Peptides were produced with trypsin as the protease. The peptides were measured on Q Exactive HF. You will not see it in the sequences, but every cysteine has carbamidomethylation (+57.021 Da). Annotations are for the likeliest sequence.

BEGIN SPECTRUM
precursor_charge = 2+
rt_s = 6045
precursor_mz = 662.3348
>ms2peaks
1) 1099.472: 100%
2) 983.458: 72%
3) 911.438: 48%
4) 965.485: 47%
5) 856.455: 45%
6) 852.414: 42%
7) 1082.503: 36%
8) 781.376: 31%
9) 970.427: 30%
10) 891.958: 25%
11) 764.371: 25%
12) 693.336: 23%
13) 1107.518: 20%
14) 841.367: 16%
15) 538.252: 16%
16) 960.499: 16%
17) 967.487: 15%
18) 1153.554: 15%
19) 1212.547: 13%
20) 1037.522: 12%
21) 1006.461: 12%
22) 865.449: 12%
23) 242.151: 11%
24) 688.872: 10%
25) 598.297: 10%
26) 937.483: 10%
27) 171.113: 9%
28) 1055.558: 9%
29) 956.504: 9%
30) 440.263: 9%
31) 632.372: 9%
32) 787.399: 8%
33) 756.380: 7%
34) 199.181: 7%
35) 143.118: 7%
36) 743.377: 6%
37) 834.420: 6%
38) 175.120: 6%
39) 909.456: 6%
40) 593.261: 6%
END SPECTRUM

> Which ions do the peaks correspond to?
y(4) 538.252 | y(7) +SGV 781.376 | y(8) +A 852.414 | y(9) +M 983.458 | y(11) +AV 1153.554 | b(2) +AV 171.113 | b(3) +A 242.151 | a(2) 143.118

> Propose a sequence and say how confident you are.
{"AVAVMASGVFDEK": "very strong, 99%"}

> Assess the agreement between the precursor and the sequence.
Since the calculated m/z is 662.3343, the error works out to +0.8 ppm.

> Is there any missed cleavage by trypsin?
Zero.